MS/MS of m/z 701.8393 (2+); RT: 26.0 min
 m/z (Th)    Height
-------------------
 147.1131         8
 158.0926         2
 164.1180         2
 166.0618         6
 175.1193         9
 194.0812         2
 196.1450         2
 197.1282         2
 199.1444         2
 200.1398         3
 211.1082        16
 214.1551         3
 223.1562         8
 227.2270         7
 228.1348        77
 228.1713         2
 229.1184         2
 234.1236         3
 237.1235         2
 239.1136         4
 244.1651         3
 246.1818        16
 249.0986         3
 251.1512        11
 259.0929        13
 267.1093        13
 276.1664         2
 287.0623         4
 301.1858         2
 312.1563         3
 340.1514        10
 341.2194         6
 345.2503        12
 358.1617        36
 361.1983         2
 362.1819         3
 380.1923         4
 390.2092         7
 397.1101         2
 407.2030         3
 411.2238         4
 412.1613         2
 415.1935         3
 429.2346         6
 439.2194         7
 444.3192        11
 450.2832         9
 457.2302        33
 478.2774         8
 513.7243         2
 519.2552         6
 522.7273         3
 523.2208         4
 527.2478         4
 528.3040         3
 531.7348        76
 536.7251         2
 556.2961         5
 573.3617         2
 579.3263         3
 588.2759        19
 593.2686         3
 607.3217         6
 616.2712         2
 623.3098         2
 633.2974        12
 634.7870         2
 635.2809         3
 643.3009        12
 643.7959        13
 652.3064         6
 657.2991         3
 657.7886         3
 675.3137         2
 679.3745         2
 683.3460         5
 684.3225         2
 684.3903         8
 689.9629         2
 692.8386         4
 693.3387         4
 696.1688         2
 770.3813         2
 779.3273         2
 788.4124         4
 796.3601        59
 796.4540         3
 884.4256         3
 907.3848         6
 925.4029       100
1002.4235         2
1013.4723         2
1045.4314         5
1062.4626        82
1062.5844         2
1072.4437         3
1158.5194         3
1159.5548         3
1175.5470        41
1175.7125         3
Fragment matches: 175.1193 y1 +R, 276.1664 y2 +T, 390.2092 y3 +N, 519.2552 y4 +E, 633.2974 y5 +N, 796.3601 y6 +Y, 925.4029 y7 +E, 1062.4626 y8 +H, 531.7348 y8 2+, 1175.5470 y9 +I, 588.2759 y9 2+, 652.3064 y10 2+ +Q, 228.1348 b2 +VQ, 341.2194 b3 +I, 478.2774 b4 +H, 607.3217 b5 +E, 770.3813 b6 +Y, 884.4256 b7 +N, 1013.4723 b8 +E, 158.0926 y1-NH3, 616.2712 y5-NH3, 779.3273 y6-NH3, 907.3848 y7-H2O, 1045.4314 y8-NH3, 522.7273 y8-H2O 2+, 523.2208 y8-NH3 2+, 1158.5194 y9-NH3, 643.3009 y10-H2O 2+, 643.7959 y10-NH3 2+, 211.1082 b2-NH3, 200.1398 a2, 450.2832 a4, 579.3263 a5, 692.8386 p-H2O 2+, 223.1562 int IH-CO, 239.1136 int HE-CO, 249.0986 int HE-H2O, 251.1512 int IH, 267.1093 int HE, 362.1819 int IHE-H2O, 380.1923 int IHE, 693.3387 p-H2O 2+ M+1
ID: VQIHEYNENTR
Assignment confidence: 99%
Chemical formula: C59H91N19O21; Theoretical neutral mass: 1401.6637 Da; Explained intensity: 69%; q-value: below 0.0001; Protein match: Nucleoporin SEH1 (seh1l, Q6TGU2); Organism: Danio rerio; Neutral mass: 1401.664 Da

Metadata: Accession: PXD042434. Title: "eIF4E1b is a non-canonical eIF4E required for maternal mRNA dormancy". The biological source of the sample is Danio rerio. Proteolysis was carried out with trypsin. Fragmentation = HCD.